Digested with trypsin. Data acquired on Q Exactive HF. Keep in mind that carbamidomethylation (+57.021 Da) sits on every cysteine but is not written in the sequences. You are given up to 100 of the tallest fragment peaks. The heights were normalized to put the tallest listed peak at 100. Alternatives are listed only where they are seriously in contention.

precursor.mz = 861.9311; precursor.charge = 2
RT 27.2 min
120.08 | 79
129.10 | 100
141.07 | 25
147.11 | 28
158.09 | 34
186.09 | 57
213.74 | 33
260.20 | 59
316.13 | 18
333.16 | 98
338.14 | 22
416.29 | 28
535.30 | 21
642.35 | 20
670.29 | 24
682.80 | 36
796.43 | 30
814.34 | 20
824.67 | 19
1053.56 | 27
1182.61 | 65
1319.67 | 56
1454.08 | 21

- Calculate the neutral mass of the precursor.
  That works out to 1721.848 Da: (m/z − 1.00728) × 2.

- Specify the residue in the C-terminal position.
  Lysine (K).

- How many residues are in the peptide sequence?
  16 residues.

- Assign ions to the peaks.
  {"y1": 147.11, "y2": 260.20, "y4": 416.29, "y7": 796.43, "y10": 1053.56, "y11": 1182.61, "y12": 1319.67, "b2": 186.09, "b3": 333.16, "b6": 670.29, "b8": 814.34, "b13++": 682.80, "y1-H2O": 129.10, "y6-NH3": 642.35, "a2": 158.09, "int. AHE": 338.14, "Imm-F": 120.08}

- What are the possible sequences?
  1. NAFAHESGIHQDGVLK	confident

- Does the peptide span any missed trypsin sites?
  Missed sites: 0.

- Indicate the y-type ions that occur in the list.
  y1, y2, y4, y7, y10, y11 and y12.